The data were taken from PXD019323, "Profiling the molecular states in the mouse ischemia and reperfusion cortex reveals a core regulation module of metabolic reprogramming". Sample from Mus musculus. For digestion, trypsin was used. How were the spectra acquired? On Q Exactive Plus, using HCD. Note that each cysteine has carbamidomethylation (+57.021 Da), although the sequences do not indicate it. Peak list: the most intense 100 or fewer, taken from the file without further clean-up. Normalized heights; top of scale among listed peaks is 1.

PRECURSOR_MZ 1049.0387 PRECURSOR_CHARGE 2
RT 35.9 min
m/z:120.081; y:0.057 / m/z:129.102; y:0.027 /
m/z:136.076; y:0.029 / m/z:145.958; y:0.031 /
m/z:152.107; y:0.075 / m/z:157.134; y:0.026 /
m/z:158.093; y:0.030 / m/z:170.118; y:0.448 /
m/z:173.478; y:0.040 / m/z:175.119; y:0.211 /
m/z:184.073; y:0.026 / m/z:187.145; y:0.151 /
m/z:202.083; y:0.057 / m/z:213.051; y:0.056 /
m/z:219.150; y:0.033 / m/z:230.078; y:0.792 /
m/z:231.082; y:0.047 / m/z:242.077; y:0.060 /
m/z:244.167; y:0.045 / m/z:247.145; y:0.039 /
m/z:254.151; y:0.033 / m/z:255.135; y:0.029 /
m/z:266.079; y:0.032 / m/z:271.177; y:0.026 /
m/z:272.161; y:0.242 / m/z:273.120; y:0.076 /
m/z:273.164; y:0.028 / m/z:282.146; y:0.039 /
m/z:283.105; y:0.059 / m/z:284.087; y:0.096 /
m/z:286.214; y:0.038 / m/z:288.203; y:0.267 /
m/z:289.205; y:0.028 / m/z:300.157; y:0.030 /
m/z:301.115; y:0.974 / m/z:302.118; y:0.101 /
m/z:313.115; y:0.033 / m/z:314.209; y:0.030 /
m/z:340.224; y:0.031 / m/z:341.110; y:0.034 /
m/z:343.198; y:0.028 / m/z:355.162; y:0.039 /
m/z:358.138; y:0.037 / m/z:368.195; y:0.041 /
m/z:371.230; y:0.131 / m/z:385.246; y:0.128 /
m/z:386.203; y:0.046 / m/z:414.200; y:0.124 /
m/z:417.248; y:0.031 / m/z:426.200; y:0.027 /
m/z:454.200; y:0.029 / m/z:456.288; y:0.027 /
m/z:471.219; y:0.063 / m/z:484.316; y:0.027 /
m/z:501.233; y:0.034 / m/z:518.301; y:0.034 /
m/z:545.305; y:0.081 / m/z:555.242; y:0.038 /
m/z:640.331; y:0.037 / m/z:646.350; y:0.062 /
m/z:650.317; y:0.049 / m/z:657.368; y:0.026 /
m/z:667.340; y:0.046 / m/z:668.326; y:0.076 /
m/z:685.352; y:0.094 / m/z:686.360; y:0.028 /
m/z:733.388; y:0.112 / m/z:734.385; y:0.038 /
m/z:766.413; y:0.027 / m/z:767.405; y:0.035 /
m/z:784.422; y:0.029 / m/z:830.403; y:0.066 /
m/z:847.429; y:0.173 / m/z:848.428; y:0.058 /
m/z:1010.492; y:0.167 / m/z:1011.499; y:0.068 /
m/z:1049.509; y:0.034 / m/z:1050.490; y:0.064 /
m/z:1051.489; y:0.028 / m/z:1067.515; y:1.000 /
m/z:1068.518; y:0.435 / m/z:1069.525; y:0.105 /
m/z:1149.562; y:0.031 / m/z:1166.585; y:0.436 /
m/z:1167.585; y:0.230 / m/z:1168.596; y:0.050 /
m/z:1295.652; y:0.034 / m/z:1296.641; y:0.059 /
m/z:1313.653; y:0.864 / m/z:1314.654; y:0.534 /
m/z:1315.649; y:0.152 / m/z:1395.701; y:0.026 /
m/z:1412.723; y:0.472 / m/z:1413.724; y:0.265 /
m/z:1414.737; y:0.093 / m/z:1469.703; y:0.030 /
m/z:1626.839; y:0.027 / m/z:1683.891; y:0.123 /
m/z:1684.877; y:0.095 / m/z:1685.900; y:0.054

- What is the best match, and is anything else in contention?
  1. NDAIGK(hib)VFVGYNSTGAELR - fairly high, 90%

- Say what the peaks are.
  120.08 is Imm-F, 136.08 is Imm-Y, 158.09 is y1-NH3, 175.12 is y1, 202.08 is a2, 213.05 is b2-NH3, 219.15 is internal VF-CO, 230.08 is b2, 231.08 is b2 iso1, 244.17 is internal GK(hib)-CO, 247.15 is internal VF, 271.18 is y2-NH3, 272.16 is internal GK(hib), 273.12 is a3, 273.16 is internal GK(hib) iso1, 283.11 is b3-H2O, 284.09 is b3-NH3, 286.21 is internal K(hib)V-CO, 288.20 is y2, 289.21 is y2 iso1, 300.16 is internal DAI, 301.12 is b3, 302.12 is b3 iso1, 314.21 is internal K(hib)V, 371.23 is internal GK(hib)V, 385.25 is internal IGK(hib), 386.20 is a4, 414.20 is b4, 417.25 is y3, 471.22 is b5, 484.32 is internal IGK(hib)V, 518.30 is internal GK(hib)VF, 545.31 is y5, 646.35 is y6, 667.34 is b6-H2O, 668.33 is b6-NH3, 685.35 is b6, 686.36 is b6 iso1, 733.39 is y7, 734.39 is y7 iso1, 766.41 is b7-H2O, 784.42 is b7, 830.40 is y8-NH3, 847.43 is y8, 848.43 is y8 iso1, 1010.49 is y9, 1011.50 is y9 iso1, 1067.52 is y10, 1068.52 is y10 iso1, 1069.53 is y10 iso2, 1149.56 is y11-NH3, 1166.59 is y11, 1167.59 is y11 iso1, 1168.60 is y11 iso2, 1295.65 is y12-H2O, 1313.65 is y12, 1314.65 is y12 iso1, 1315.65 is y12 iso2, 1395.70 is y13-NH3, 1412.72 is y13, 1413.72 is y13 iso1, 1414.74 is y13 iso2, 1626.84 is y14

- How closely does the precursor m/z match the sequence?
  With a calculated m/z of 1049.0342, the error comes to +4.3 ppm.